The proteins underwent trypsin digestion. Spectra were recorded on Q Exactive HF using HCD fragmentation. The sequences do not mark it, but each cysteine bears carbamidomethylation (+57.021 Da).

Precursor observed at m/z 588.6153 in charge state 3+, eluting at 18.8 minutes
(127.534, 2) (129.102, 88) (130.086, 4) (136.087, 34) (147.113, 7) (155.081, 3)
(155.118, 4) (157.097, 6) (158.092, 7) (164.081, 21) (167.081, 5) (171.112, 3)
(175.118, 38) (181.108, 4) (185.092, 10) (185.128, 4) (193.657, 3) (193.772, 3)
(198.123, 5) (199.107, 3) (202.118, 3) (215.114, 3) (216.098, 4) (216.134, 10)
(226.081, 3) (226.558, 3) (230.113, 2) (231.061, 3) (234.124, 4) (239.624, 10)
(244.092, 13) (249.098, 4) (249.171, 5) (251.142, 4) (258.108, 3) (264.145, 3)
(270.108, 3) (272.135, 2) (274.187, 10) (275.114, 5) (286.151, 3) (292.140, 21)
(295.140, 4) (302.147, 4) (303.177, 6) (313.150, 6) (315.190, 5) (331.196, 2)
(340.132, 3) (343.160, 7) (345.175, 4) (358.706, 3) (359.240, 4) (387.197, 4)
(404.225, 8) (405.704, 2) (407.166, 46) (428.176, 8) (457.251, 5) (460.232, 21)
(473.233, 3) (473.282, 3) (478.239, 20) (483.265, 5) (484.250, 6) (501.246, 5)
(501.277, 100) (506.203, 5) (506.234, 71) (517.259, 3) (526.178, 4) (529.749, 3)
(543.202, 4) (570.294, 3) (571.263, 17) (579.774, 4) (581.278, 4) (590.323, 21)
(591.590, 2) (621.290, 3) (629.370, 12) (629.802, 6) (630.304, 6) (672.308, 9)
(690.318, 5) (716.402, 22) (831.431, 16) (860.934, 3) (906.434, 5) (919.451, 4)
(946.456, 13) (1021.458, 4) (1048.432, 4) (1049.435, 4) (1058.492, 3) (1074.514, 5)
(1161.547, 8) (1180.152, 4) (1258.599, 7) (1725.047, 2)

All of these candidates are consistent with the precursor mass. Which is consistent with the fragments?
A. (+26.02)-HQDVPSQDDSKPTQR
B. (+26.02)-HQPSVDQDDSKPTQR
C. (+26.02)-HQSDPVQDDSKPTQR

Selected: A, (+26.02)-HQDVPSQDDSKPTQR.

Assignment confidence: probable, 90%
Labelled peaks:
- 175.118: y1 +R
- 303.177: y2 +Q
- 404.225: y3 +T
- 501.277: y4 +P
- 251.142: y4^2
- 629.370: y5 +K
- 315.190: y5^2
- 716.402: y6 +S
- 358.706: y6^2
- 831.431: y7 +D
- 946.456: y8 +D
- 1074.514: y9 +Q
- 1161.547: y10 +S
- 581.278: y10^2
- 1258.599: y11 +P
- 629.802: y11^2
- 164.081: b1 +(+26.02)-H
- 292.140: b2 +Q
- 407.166: b3 +D
- 506.234: b4 +V
- 302.147: b5^2 +P
- 690.318: b6 +S
- 1048.432: b9 +QDD
- 158.092: y1-NH3
- 286.151: y2-NH3
- 387.197: y3-NH3
- 483.265: y4-H2O
- 484.250: y4-NH3
- 621.290: y11-NH3^2
- 275.114: b2-NH3
- 672.308: b6-H2O
- 136.087: a1
- 264.145: a2
- 478.239: a4
- 157.097: internal-PS-CO
- 167.081: internal-PS-H2O
- 171.112: internal-PT-CO
- 185.092: internal-PS
- 198.123: internal-SK-H2O
- 199.107: internal-PT
- 202.118: internal-TQ-CO
- 216.098: internal-SQ
- 216.134: internal-SK
- 230.113: internal-TQ
- 231.061: internal-DD
- 244.092: internal-QD
- 295.140: internal-PSQ-H2O
- 313.150: internal-PSQ
- 343.160: internal-QDV
- 428.176: internal-PSQD
- 543.202: internal-PSQDD
- 630.304: y11^2 iso1
- 1049.435: b9 iso1